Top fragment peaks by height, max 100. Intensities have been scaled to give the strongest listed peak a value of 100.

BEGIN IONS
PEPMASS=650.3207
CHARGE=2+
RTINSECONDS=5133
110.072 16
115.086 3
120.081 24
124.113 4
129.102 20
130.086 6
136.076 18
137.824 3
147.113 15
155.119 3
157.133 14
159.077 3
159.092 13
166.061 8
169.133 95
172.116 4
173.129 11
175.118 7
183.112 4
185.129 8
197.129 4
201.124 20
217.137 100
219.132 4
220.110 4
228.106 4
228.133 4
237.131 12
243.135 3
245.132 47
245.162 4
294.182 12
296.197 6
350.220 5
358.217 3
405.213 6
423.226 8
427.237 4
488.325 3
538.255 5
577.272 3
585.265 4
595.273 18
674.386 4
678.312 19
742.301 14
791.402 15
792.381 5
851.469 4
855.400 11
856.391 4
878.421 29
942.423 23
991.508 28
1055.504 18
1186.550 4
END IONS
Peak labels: 147.113 is y1 +K | 294.182 is y2 +F | 423.226 is y3 +E | 538.255 is y4 +D | 595.273 is y5 +G | 742.301 is y6 +M[+15.9949] | 855.400 is y7 +L | 942.423 is y8 +S | 1055.504 is y9 +L | 1186.550 is y10 +M | 245.132 is b2 +LM | 358.217 is b3 +L | 129.102 is y1-H2O | 130.086 is y1-NH3 | 405.213 is y3-H2O | 577.272 is y5-H2O | 678.312 is y6-CH4SO | 878.421 is y8-CH4SO | 991.508 is y9-CH4SO | 585.265 is y10-NH3++ | 427.237 is b4-H2O | 217.137 is a2 | 173.129 is int LS-CO | 183.112 is int LS-H2O | 201.124 is int LS | 120.081 is F immonium
Peptide candidates:
  LMLSLM[+15.9949]GDEFK - 99%
Mods: oxidation on M6
Calculated monoisotopic mass: 1298.6250 Da
Matched intensity: 62%
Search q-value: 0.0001
From protein: Cholesteryl ester transfer protein (CETP, P11597)
Species: Homo sapiens
Order not fixed by the main ion series: none

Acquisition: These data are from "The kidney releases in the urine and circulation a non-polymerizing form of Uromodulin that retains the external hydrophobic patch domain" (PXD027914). The origin of the sample is Homo sapiens. Conditions of this sample: material: urine; method: Orbitrap Exploris 480, FAIMS 3 compensation voltages, 180 min gradient. Proteolysis: trypsin. Dissociation method: HCD.